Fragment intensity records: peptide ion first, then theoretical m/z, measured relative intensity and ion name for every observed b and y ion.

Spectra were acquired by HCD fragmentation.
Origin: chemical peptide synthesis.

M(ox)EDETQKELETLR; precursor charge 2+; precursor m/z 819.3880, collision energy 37
175.119	39	y1
277.085	26	b2
288.203	12	y2
389.251	49	y3
392.112	31	b3
444.761	4	y7++
518.293	36	y4
521.155	12	b4
559.314	11	y9++
623.836	7	y10++
631.377	64	y5
681.349	15	y11++
745.870	10	y12++
760.420	100	y6
888.515	89	y7
1016.573	54	y8
1117.621	58	y9
1246.664	23	y10
1361.691	25	y11

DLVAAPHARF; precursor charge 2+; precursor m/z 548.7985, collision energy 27
166.086	3	y1
229.118	66	b2
314.172	16	y5++
322.187	3	y2
328.187	44	b3
349.690	12	y6++
385.209	22	y7++
393.224	4	y3
399.224	33	b4
434.743	46	y8++
466.259	3	b9++
470.261	14	b5
491.285	5	y9++
530.283	4	y4
567.314	1	b6
627.336	100	y5
698.373	37	y6
704.373	1	b7
769.410	78	y7
775.410	1	b8
868.479	20	y8

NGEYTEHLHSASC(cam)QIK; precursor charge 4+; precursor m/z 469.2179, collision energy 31
147.113	100	y1
172.072	14	b2
260.197	42	y2
388.255	13	y3
465.727	25	y8++
470.898	32	y12+++
522.269	25	y9++
525.252	26	y13+++
548.286	36	y4
590.798	49	y10++
635.318	65	y5
655.320	62	y11++
705.843	48	y12++
706.355	65	y6
787.375	20	y13++
793.387	49	y7
930.446	38	y8

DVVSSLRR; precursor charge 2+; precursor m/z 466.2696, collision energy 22
175.119	20	y1
215.103	19	b2
309.688	3	y5++
314.171	7	b3
331.220	1	y2
359.222	18	y6++
408.756	100	y7++
531.336	2	y4
618.368	13	y5
717.437	6	y6
757.420	16	b7

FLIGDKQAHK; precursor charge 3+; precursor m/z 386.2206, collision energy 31
147.113	54	y1
178.108	4	y3++
261.160	23	b2
284.172	14	y2
306.185	13	y5++
355.209	10	y3
363.698	9	y6++
392.209	78	y7++
448.751	100	y8++
483.267	17	y4
505.293	24	y9++
611.362	12	y5
726.389	10	y6
783.411	60	y7

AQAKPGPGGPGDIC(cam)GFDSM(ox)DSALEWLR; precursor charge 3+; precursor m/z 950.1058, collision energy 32
175.119	54	y1
200.103	100	b2
271.140	57	b3
288.203	41	y2
399.235	11	b4
474.282	80	y3
496.288	5	b5
517.257	20	b12++
553.309	12	b6
573.799	4	b13++
603.325	64	y4
707.383	9	b8
716.409	45	y5
764.405	26	b9
787.446	40	y6
813.372	4	b17++
851.864	5	y14++
874.478	80	y7
908.406	10	y15++
918.479	9	b11
989.505	68	y8
1033.506	47	b12
1136.541	21	y9
1146.590	28	b13
1223.573	30	y10
1225.541	17	y23++
1289.589	4	y24++
1306.621	6	b14
1338.599	31	y11
1363.642	5	b15
1485.668	7	y12
1542.689	14	y13
1625.738	5	b17
1702.720	7	y14

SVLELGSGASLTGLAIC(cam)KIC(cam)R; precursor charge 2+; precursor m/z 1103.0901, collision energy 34
175.119	74	y1
187.108	45	b2
300.192	42	b3
429.234	60	b4
736.359	39	y5
849.443	28	y6
1090.586	100	y9
1191.634	87	y10
1391.750	86	y12
1519.808	51	y14
1606.840	41	y15
1663.862	74	y16
1776.946	37	y17

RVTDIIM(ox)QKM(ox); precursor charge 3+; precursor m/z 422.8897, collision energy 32
166.053	15	y1
256.177	2	b2
285.125	1	y4++
294.148	11	y2
341.667	1	y5++
357.224	2	b3
422.207	5	y3
472.251	100	b4
506.246	3	y8++
569.242	17	y4
585.336	38	b5
682.326	3	y5
698.420	5	b6